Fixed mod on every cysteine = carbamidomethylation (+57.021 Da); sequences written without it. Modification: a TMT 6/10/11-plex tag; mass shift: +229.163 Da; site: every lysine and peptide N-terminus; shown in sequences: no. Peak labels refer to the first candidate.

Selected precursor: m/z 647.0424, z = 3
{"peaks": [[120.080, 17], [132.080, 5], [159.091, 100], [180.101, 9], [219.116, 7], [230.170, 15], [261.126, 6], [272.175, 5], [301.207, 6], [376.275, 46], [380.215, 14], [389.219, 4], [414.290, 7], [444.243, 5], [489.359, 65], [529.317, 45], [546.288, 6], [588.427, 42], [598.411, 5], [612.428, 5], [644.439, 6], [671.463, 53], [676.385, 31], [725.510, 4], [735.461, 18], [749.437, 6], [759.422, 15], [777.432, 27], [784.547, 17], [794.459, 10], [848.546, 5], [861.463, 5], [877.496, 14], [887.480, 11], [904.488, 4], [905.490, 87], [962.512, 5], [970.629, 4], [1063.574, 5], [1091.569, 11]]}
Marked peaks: 120.080 imm F | 159.091 imm W | 230.170 whole tag | 261.126 LM(ox) internal | 301.207 b1 | 376.275 y1 | 414.290 b2 | 489.359 y2 | 529.317 b3 | 588.427 y3 | 671.463 y4-CH4SO | 676.385 b4 | 735.461 y4 | 749.437 a5 | 759.422 b5-H2O | 777.432 b5 | 784.547 y5-CH4SO | 848.546 y5 | 877.496 a6 | 887.480 b6-H2O | 905.490 b6 | 970.629 y6-CH4SO | 1063.574 a7 | 1091.569 b7
Peptide candidates:
* ALDFTQWLM(ox)VLK (secure)
Calculated mass: 1938.1054 Da
Error: -0.0 ppm
Cleavages seen: 11 of 11
Source protein: Sarcoplasmic/endoplasmic reticulum calcium ATPase 1 (Atp2a1, Q8R429)
Position in protein: 961-972
Species: Mus musculus
Measured neutral mass: 1938.105 Da

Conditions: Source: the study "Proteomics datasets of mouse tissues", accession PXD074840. Sample source (organism): Mus musculus. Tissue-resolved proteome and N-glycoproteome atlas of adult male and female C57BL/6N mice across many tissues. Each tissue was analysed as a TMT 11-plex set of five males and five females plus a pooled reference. The sample: strain: C57BL/6N; sex: male and female mixed in TMT set. For digestion, trypsin was used. Run on Orbitrap Exploris 240, fragmented with HCD.